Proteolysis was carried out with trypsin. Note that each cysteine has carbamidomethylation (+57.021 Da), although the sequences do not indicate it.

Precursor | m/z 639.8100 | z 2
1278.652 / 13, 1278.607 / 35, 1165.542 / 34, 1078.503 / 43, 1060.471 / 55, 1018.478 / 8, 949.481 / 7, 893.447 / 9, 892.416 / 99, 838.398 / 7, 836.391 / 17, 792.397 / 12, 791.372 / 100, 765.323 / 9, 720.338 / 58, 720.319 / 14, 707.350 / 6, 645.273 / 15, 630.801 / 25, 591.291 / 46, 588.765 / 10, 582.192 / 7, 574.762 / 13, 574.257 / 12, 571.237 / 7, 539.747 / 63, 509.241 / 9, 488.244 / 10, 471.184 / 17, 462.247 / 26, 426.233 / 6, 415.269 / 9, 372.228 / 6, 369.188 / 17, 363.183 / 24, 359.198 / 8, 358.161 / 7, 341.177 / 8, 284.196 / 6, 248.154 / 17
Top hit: LSWTAEEVDTK (99%)
Molecular formula: C56H87N13O21; Share of listed intensity explained: 77%; Bonds covered: 9 of 10; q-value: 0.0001; Observed mass: 1277.605 Da
Assignments: 248.154 -> y2, 363.183 -> y3, 462.247 -> y4, 591.291 -> y5, 720.338 -> y6, 791.372 -> y7, 892.416 -> y8, 1078.503 -> y9, 539.747 -> y9 2+, 1165.542 -> y10, 488.244 -> b4, 1060.471 -> y9-H2O, 574.257 -> y10-H2O 2+, 574.762 -> y10-NH3 2+, 369.188 -> b3-H2O, 359.198 -> a3, 630.801 -> precursor-H2O 2+, 1278.607 -> precursor